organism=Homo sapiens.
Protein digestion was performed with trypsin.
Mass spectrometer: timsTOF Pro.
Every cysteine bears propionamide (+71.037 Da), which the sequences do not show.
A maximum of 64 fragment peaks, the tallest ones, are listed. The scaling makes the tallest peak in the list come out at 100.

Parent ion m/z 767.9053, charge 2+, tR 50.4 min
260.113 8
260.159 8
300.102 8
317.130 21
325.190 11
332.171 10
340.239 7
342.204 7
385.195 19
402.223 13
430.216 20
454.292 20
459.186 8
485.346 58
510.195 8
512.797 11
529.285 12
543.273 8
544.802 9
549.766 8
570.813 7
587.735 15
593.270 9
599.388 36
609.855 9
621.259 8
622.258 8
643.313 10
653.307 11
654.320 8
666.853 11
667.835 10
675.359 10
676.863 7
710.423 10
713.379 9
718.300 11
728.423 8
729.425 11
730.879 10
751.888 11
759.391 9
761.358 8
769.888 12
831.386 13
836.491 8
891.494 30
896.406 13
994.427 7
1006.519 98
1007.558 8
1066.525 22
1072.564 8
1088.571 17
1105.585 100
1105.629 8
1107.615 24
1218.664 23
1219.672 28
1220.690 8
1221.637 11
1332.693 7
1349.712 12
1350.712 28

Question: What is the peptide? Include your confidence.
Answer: GQMIVDYENPLKK
P(correct): 99%

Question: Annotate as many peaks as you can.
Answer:
- y4+, 485.346
- y5+ +N, 599.388
- y6+ +E, 728.423
- y7+ +Y, 891.494
- y8+ +D, 1006.519
- y9+ +V, 1105.585
- y10+ +I, 1218.664
- y11+ +M, 1349.712
- y11++, 675.359
- b3+ +GQM, 317.130
- b4+ +I, 430.216
- b5+ +V, 529.285
- y6-H2O+, 710.423
- y9-NH3+, 1088.571
- y11-NH3+, 1332.693
- y11-NH3++, 666.853
- y12-NH3++, 730.879
- b3-NH3+, 300.102
- precursor-NH3++, 759.391
- NPL internal, 325.190
- y10+ 13C, 1219.672

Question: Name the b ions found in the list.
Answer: b3, b4 and b5.

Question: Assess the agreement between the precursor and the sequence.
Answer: Error in ppm: +6.5 (calculated m/z 767.9003).